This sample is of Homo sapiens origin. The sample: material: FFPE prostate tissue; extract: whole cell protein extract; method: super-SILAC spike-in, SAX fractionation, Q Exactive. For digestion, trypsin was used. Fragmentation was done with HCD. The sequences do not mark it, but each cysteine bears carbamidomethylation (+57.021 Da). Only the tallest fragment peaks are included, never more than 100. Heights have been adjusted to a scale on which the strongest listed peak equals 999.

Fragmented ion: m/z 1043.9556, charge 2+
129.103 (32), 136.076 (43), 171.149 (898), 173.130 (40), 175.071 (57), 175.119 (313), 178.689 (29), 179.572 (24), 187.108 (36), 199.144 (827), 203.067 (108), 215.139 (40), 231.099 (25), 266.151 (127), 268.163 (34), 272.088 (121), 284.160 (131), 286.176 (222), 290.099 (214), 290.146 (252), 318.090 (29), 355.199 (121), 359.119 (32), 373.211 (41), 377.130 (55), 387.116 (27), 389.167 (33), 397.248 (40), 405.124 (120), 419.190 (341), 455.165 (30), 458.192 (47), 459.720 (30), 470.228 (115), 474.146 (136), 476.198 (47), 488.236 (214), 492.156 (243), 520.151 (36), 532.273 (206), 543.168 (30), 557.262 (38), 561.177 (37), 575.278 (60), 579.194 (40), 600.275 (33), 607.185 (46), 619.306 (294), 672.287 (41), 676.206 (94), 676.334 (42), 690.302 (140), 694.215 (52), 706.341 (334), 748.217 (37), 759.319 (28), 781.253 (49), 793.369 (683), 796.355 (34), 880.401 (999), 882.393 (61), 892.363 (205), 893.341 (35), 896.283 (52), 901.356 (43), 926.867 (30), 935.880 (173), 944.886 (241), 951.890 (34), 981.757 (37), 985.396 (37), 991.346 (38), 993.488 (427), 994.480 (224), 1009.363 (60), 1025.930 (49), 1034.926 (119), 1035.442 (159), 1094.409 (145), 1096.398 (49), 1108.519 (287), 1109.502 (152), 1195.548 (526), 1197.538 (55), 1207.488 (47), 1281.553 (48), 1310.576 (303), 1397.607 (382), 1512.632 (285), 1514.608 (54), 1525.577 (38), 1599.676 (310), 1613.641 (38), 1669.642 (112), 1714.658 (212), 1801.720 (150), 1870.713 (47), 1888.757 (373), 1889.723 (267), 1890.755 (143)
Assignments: 175.12 y1 | 290.15 y2 | 419.19 y3 | 532.27 y4 | 619.31 y5 | 706.34 y6 | 793.37 y7 | 880.40 y8 | 993.49 y9 | 1108.52 y10 | 1195.55 y11 | 1310.58 y12 | 1397.61 y13 | 1512.63 y14 | 1599.68 y15 | 1801.72 y17 | 901.36 y17++ | 1888.76 y18 | 944.89 y18++ | 199.14 b2 | 286.18 b3 | 373.21 b4 | 488.24 b5 | 575.28 b6 | 690.30 b7 | 892.36 b9 | 1094.41 b11 | 1207.49 b12 | 935.88 y18-H2O++ | 985.40 y19-H2O++ | 268.16 b3-H2O | 355.20 b4-H2O | 470.23 b5-H2O | 557.26 b6-H2O | 672.29 b7-H2O | 759.32 b8-H2O | 171.15 a2 | 1035.44 prec-NH3++ | 175.07 SS internal | 187.11 VS internal | 203.07 SD internal | 272.09 SSD-H2O internal | 290.10 SSD internal | 377.13 SSDS internal | 389.17 VSSD internal | 405.12 SDSD internal
Sequence: VVSSDSDSDSDLSSSSLEDR
Conf.: 99%
Modified residues: none
Calculated mass: 2085.8822 Da
Mass error: +6.9 ppm
Explained intensity: 75%
Cleavages seen: 18 of 19
Protein: Rab effector Noc2 (RPH3AL, Q9UNE2)
Species: Homo sapiens